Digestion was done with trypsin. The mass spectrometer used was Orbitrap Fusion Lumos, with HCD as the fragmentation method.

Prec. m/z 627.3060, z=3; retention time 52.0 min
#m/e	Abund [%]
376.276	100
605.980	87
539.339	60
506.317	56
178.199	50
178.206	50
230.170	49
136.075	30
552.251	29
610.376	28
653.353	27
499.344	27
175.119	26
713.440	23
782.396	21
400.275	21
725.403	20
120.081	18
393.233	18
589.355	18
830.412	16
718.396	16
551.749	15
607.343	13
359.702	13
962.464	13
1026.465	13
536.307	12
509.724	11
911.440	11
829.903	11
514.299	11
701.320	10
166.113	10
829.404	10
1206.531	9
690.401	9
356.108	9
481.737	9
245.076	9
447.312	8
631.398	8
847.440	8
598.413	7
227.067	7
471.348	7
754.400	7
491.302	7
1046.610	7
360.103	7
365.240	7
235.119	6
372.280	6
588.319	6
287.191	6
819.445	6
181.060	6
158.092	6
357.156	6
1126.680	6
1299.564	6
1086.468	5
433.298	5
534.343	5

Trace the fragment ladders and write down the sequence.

The precursor, m/z 627.3060 with charge state 3+, has neutral mass 1878.896 Da.

Here is the y series, read from the C-terminus and starting from water plus a proton (19.018):
y1 376.276: +357.258 = K(+229.16)
y2 539.339: +163.063 = Y
y3 610.376: +71.037 = A
y4 725.403: +115.027 = D
The gap from the last y ion to the whole peptide (MH+) is 1154.50, which corresponds to a gap, left open

b series, N-terminal end first, starting from the mass of a proton (1.007):
b1 393.233: +392.226 = Y with the terminal +229.16
b2 506.317: +113.084 = L/I
b3 653.353: +147.036 = M(+15.99)
b4 782.396: +129.043 = E
b5 911.440: +129.044 = E
b6 1026.465: +115.025 = D

Between the cleavages of b 1026.465 and y 725.403, by the precursor mass: 129.04 = E

The peptide assignment is [+229.1629]-YLM[+15.9949]EEDEDAYK[+229.1629], for which the calculated mass is 1878.896 Da. The ladders do not distinguish L from I.

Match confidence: 0.99
Annotated peaks: 136.075 imm Y, 230.170 tag ion, 360.103 internal DED, 365.240 a1, 376.276 y1, 393.233 b1, 506.317 b2, 539.339 y2, 589.355 b3-CH4SO, 610.376 y3, 653.353 b3, 718.396 b4-CH4SO, 725.403 y4, 754.400 a4, 782.396 b4, 847.440 b5-CH4SO, 911.440 b5, 962.464 b6-CH4SO, 1026.465 b6, 1206.531 b8-CH4SO